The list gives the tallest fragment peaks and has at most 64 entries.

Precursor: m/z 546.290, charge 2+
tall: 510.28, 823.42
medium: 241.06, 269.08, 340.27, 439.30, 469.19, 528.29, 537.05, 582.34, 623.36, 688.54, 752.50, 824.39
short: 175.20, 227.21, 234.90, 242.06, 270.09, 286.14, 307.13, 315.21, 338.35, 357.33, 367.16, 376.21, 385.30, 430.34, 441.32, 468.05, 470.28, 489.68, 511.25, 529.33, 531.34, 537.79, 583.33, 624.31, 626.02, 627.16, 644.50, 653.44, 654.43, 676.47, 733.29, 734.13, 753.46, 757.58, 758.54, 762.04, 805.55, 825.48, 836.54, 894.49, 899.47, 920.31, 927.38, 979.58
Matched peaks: 823.42 y7 | 510.28 y4 | 469.19 b4 | 269.08 b2 | 824.39 y7+i | 623.36 y5 | 537.05 precursor-18^2 | 752.50 y6 | 241.06 a2 | 340.27 b3 | 439.30 y3 | 582.34 b5 | 468.05 y8-18^2 | 511.25 y4+i | 753.46 y6+i | 624.31 y5+i | 470.28 b4+i | 653.44 b6 | 583.33 b5+i | 441.32 a4 | 805.55 y7-18 | 654.43 b6+i | 338.35 y2 | 175.20 y1
Assignment: [Delta:H(2)C(2)]-LEAEIATYR [fairly high]
Mods: an acetaldehyde adduct on the N-terminus
Monoisotopic mass: 1090.5659 Da
Intensity explained: 79%
Bonds covered: 7 of 8
Species: Homo sapiens
Residues whose order the peaks leave open: L1-E2

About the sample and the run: The analysed material came from Homo sapiens. Recorded for this sample: strain: MCF-7; material: cells; extract: immunoprecipitate, in-gel trypsin digest. Protease: trypsin. The fragment scans are low resolution (about ±0.5 m/z).